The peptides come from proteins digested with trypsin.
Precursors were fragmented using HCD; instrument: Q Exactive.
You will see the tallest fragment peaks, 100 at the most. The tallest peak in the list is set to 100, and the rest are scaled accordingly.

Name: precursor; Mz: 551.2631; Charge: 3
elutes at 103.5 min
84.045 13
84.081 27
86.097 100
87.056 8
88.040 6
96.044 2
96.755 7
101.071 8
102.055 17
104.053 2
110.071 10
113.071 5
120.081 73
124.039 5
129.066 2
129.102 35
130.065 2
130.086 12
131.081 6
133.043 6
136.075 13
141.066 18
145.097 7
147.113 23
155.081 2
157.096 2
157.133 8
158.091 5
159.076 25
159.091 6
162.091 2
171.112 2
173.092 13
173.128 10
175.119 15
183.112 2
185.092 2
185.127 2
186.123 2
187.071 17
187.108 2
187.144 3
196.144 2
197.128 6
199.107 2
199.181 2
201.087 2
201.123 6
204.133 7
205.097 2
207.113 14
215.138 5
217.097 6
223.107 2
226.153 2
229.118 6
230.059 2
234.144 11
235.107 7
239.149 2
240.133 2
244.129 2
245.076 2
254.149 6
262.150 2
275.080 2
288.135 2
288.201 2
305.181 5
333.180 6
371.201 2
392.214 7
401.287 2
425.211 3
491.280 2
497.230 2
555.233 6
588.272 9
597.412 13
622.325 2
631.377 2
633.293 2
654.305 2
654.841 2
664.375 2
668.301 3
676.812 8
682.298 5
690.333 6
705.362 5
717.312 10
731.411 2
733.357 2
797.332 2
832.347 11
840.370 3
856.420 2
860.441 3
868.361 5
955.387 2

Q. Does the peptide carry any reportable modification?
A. Negative.

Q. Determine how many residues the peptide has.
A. Residue count: 16.

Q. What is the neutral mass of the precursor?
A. That works out to 1650.767 Da: (m/z − 1.00728) × 3.

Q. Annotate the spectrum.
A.
147.113 y(1) +K
204.133 y(2) +G
305.181 y(3) +T
392.214 y(4) +S
491.280 y(5) +V
622.325 y(6) +M
856.420 y(8) +SF
633.293 y(12)^2+
676.812 y(13)^2+ +S
733.357 y(14)^2+ +L
187.071 b(2) +GE
129.102 y(1)-H2O
130.086 y(1)-NH3
186.123 y(2)-H2O
187.108 y(2)-NH3
668.301 y(13)-NH3^2+
159.076 a(2)
84.045 immonium E-H2O
84.081 immonium K-NH3
86.097 immonium L/I
87.056 immonium N
102.055 immonium E
104.053 immonium M
110.071 immonium H
120.081 immonium F

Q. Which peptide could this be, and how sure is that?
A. {"GELSNTGHSFMVSTGK": "confident"}

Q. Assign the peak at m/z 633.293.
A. m/z 633.293, ion y(12)^2+, the last 12 residues (NTGHSFMVSTGK), charge 2+.

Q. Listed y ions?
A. y1, y2, y3, y4, y5, y6, y8, y12, y13 and y14.

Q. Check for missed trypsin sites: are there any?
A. It has none.

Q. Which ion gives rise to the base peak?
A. The ion at m/z 86.097 is immonium L/I, corresponding to the immonium ion of leucine or isoleucine.